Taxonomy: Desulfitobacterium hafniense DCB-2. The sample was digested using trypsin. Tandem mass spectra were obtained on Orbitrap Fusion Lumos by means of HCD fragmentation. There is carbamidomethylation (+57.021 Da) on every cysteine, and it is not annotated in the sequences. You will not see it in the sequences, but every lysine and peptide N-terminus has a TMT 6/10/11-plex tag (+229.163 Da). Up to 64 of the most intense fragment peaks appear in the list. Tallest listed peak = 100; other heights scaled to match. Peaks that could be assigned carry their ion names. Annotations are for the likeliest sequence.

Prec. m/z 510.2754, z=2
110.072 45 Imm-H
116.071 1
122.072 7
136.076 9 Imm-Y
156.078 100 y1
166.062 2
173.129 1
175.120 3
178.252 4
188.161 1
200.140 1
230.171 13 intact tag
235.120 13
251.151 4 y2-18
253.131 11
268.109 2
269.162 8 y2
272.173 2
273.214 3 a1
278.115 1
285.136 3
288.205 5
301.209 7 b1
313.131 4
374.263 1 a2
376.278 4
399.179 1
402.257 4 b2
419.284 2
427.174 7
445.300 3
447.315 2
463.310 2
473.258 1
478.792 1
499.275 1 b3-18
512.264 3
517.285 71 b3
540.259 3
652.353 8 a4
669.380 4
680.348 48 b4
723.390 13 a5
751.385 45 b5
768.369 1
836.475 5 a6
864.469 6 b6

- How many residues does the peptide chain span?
  Length: 7 residues.

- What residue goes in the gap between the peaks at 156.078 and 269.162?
  Gap of 113.084 observed, consistent with residue mass 113.084 for leucine or isoleucine (L/I).

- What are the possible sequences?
  ATDYALH, high, 99%

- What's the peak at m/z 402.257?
  The annotation at m/z 402.257 is b2, which stands for the first 2 residues (AT), charge 1+.